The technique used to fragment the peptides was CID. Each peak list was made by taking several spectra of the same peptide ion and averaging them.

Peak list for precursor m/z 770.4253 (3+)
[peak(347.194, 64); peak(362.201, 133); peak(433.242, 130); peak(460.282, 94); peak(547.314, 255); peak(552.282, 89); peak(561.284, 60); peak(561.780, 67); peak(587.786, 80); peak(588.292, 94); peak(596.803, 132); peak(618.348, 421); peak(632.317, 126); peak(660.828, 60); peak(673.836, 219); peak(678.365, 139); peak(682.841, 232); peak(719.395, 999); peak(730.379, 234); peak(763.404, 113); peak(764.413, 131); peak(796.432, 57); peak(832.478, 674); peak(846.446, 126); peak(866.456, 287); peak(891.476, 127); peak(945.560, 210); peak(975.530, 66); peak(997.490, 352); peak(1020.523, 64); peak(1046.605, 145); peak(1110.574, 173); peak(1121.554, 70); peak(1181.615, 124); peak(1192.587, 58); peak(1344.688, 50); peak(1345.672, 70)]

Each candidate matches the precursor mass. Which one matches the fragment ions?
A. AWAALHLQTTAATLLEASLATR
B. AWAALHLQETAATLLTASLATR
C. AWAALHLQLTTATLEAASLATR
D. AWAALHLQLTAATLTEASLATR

AWAALHLQETAATLLTASLATR, listed as B.

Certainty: almost certain
Peak labels:
347.194 y3
460.282 y4
547.314 y5
552.282 b10-H2O²⁺
561.284 b10²⁺
561.780 b10²⁺ iso1
587.786 b11-H2O²⁺
588.292 b11-NH3²⁺
596.803 b11²⁺
618.348 y6
632.317 b12²⁺
673.836 b13-H2O²⁺
682.841 b13²⁺
719.395 y7
730.379 b14-H2O²⁺
763.404 b7
764.413 precursor-H2O³⁺
832.478 y8
846.446 b16²⁺
891.476 b8
945.560 y9
1020.523 b9
1046.605 y10
1121.554 b10
1192.587 b11